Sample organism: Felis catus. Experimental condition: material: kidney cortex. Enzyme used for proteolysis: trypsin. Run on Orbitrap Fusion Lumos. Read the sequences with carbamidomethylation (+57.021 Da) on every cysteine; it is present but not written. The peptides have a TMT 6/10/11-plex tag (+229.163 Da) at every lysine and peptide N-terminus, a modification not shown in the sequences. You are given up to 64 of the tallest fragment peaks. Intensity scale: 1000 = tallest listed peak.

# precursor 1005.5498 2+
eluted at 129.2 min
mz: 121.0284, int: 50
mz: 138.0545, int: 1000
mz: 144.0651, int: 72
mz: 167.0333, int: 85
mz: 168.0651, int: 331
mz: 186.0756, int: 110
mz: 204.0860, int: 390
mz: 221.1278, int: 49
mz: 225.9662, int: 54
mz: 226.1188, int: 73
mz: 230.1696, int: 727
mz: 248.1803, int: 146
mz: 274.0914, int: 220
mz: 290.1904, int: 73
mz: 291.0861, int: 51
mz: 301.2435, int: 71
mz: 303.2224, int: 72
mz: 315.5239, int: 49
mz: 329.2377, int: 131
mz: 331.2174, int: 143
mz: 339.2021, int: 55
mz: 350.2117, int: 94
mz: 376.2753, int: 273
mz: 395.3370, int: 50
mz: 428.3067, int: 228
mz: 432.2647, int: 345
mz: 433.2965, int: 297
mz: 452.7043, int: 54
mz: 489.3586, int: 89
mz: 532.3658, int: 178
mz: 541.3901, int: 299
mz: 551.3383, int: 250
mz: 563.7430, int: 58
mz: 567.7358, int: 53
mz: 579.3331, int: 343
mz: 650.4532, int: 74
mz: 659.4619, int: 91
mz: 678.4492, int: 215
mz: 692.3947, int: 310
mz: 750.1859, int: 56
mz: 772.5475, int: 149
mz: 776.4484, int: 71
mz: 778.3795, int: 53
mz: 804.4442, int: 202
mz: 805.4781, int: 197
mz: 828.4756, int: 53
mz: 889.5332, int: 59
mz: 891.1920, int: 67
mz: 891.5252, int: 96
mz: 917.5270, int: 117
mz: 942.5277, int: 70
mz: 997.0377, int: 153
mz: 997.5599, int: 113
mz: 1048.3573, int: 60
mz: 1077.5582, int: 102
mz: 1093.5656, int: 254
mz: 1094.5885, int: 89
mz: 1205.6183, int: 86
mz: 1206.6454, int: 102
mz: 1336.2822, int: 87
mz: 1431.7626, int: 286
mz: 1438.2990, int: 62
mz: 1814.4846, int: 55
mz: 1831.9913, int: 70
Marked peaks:
376.2753: y1
433.2965: y2
532.3658: y3
692.3947: y4
805.4781: y5
1093.5656: y7
1206.6454: y8
1431.7626: y10
331.2174: b1
432.2647: b2
579.3331: b3
804.4442: b5
917.5270: b6
1077.5582: b7
1205.6183: b8
303.2224: a1
551.3383: a3
776.4484: a5
889.5332: a6
997.0377: precursor-NH3++
339.2021: PQL internal
230.1696: whole tag
Peptide call: TTFPQLCQLCVGK (prob. 99%)
Elemental formula: C83[13C]8H150N20[15N]2O24S2 | Theoretical neutral mass: 2009.0844 Da | Precursor error: +0.3 ppm | Backbone bonds with an ion: 11 of 12 | Protein: Serotransferrin (TF, A0ABI7XZV6) | Residues: 184-196 | Organism: Felis catus | Residues whose order the peaks leave open: P4-Q5